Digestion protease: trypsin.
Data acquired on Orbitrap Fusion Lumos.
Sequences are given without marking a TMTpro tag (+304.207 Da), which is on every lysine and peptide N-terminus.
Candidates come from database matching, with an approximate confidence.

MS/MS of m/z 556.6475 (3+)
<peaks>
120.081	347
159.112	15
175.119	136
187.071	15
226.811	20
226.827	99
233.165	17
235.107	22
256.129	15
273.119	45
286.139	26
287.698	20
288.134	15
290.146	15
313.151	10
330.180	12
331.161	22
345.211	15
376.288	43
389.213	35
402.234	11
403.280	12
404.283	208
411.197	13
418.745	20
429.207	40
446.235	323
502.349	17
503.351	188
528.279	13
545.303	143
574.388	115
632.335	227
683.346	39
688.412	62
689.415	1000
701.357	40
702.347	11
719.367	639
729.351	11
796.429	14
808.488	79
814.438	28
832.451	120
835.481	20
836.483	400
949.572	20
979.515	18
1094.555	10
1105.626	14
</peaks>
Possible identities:
- VVADFLSSVGVDR (prob. 0.99)
PTMs: only the fixed ones
Chemical formula: C68[13C]7H123N17[15N]2O23
Mass error: -0.5 ppm
Matched intensity: 90%
Backbone bonds with an ion: 12 of 12
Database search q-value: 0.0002
Measured neutral mass: 1666.921 Da
Residues whose order the peaks leave open: none
Interpreted peaks: imm F (120.08), y1 (175.12), int. AD (187.07), y2-NH3 (273.12), int. VAD (286.14), y2 (290.15), int. SSVG (331.16), a1 (376.29), y3 (389.21), b1 (404.28), y4-NH3 (429.21), y4 (446.24), b2 (503.35), y5-NH3 (528.28), y5 (545.30), b3 (574.39), y6 (632.34), b4 (689.42), y7-H2O (701.36), y7-NH3 (702.35), y7 (719.37), a5 (808.49), y8-H2O (814.44), y8 (832.45), b5 (836.48), b6 (949.57), y9 (979.52), y10 (1094.56), b8-H2O (1105.63)